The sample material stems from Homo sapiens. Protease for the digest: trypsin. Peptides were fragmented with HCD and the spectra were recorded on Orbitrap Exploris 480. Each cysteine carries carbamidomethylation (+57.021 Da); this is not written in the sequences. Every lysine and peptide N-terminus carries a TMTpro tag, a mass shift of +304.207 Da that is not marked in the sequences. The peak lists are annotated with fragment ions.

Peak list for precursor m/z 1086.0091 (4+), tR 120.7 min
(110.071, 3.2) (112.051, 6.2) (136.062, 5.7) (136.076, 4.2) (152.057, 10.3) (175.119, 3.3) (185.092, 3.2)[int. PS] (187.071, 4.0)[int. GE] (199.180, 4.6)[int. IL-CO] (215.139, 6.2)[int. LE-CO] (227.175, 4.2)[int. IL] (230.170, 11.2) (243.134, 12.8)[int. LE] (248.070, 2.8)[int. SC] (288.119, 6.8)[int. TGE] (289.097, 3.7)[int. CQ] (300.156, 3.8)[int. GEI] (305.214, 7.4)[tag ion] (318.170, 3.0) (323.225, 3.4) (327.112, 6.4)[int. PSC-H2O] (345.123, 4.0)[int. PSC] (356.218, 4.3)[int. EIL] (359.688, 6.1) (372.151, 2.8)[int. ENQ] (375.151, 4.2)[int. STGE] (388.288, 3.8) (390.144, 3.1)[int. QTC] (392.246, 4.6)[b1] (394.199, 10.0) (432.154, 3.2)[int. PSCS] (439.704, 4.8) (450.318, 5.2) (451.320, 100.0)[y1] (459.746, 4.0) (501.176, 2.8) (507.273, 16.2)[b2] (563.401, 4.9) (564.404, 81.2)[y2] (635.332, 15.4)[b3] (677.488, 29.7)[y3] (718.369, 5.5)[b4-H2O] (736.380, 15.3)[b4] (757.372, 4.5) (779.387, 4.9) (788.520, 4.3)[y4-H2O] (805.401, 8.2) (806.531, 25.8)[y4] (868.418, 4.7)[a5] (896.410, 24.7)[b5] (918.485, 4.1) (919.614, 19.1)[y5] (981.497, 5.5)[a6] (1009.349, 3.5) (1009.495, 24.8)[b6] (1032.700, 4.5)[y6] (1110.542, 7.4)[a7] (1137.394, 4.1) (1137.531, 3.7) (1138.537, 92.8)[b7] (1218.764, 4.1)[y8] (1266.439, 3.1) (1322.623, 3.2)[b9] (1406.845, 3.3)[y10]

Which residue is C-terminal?
K (lysine).

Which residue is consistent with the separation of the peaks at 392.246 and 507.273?
With a residue mass of 115.027, aspartate (D) matches the gap of 115.027.

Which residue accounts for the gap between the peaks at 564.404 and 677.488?
With a residue mass of 113.084, leucine or isoleucine (L/I) matches the gap of 113.084.

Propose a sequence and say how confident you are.
SDQTCLEPSCSCSSENQECQTAASTGEILEILK
How sure: confident, 99%
Competing matches: -

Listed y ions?
y1, y2, y3, y4, y5, y6, y8 and y10.

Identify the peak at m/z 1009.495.
m/z 1009.495 is labelled b6, which refers to the first 6 residues (SDQTCL), charge 1+.